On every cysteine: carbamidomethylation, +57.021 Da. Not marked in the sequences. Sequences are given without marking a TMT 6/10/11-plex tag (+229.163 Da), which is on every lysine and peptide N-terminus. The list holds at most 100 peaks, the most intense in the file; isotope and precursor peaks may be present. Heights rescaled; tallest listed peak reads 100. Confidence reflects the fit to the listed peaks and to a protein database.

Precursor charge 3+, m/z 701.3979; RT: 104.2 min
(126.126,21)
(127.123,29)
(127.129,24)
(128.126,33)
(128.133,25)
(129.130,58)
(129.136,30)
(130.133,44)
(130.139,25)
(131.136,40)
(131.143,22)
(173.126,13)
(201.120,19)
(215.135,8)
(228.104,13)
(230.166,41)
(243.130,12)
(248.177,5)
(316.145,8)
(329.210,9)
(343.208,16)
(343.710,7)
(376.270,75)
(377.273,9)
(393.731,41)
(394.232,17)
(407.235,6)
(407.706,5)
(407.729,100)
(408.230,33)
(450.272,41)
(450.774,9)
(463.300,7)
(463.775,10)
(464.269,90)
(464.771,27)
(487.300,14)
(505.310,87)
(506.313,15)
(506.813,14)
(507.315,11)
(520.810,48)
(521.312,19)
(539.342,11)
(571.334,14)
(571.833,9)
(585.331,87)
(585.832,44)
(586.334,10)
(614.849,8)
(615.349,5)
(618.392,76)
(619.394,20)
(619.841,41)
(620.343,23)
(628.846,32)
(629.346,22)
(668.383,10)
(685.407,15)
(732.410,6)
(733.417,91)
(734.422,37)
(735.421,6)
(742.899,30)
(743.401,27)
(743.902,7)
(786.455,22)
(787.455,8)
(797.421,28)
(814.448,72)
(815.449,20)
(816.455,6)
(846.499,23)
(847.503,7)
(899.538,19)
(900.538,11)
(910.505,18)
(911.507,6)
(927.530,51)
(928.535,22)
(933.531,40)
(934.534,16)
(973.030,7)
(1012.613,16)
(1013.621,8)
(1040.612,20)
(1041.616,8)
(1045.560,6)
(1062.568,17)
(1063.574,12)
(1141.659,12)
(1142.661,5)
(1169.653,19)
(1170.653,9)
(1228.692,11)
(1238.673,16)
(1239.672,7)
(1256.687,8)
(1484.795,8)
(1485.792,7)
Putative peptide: RAVEELLESLDLEK, 0.99
PTMs: only the fixed ones; Formula: C87[13C]8H162N20[15N]2O30; Theoretical neutral mass: 2101.2036 Da; Error: -15.1 ppm; Share of listed intensity explained: 90%; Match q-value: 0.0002; Taxon: Mus musculus; Measured neutral mass: 2101.172 Da
Explained peaks: 126.126 is reporter ion, 127.123 is reporter ion, 127.129 is reporter ion, 128.126 is reporter ion, 128.133 is reporter ion, 129.130 is reporter ion, 129.136 is reporter ion, 130.133 is reporter ion, 130.139 is reporter ion, 131.136 is reporter ion, 131.143 is reporter ion, 173.126 is int SL-CO, 201.120 is int SL, 215.135 is int EL-CO, 230.166 is intact tag, 243.130 is int EL, 316.145 is int SLD, 343.208 is b4^2+, 343.710 is b4^2+ 13C, 376.270 is y1, 377.273 is y1 13C, 407.729 is b5^2+, 408.230 is b5^2+ 13C, 464.269 is b6^2+, 464.771 is b6^2+ 13C, 487.300 is y2-H2O, 505.310 is y2, 506.313 is y2 13C, 520.810 is b7^2+, 521.312 is b7^2+ 13C, 539.342 is b3-NH3, 585.331 is b8^2+, 585.832 is b8^2+ 13C, 586.334 is b8^2+ 13C2, 618.392 is y3, 619.394 is y3 13C, 619.841 is b9-H2O^2+, 620.343 is b9-H2O^2+ 13C, 628.846 is b9^2+, 629.346 is b9^2+ 13C, 668.383 is b4-NH3, 685.407 is b4, 733.417 is y4, 734.422 is y4 13C, 735.421 is y4 13C2, 742.899 is b11^2+, 743.401 is b11^2+ 13C, 743.902 is b11^2+ 13C2, 786.455 is a5, 787.455 is a5 13C, 797.421 is b5-NH3, 814.448 is b5, 815.449 is b5 13C, 816.455 is b5 13C2, 846.499 is y5, 847.503 is y5 13C, 899.538 is a6, 900.538 is a6 13C, 910.505 is b6-NH3, 911.507 is b6-NH3 13C, 927.530 is b6, 928.535 is b6 13C, 933.531 is y6, 934.534 is y6 13C, 1012.613 is a7, 1013.621 is a7 13C, 1040.612 is b7, 1041.616 is b7 13C, 1062.568 is y7, 1063.574 is y7 13C, 1141.659 is a8, 1142.661 is a8 13C, 1169.653 is b8, 1170.653 is b8 13C, 1228.692 is a9, 1238.673 is b9-H2O, 1239.672 is b9-H2O 13C, 1256.687 is b9, 1484.795 is b11, 1485.792 is b11 13C

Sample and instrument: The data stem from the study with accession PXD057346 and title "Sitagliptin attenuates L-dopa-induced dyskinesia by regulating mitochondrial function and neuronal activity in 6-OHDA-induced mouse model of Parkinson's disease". Derived from Mus musculus. Experimental condition: run type: fraction series; material: striatum; mixed conditions: vehicle + L-dopa and sitagliptin + L-dopa; fraction: fraction 05. Enzyme used for proteolysis: trypsin. Note that the data were acquired on Orbitrap Exploris 240 with HCD fragmentation.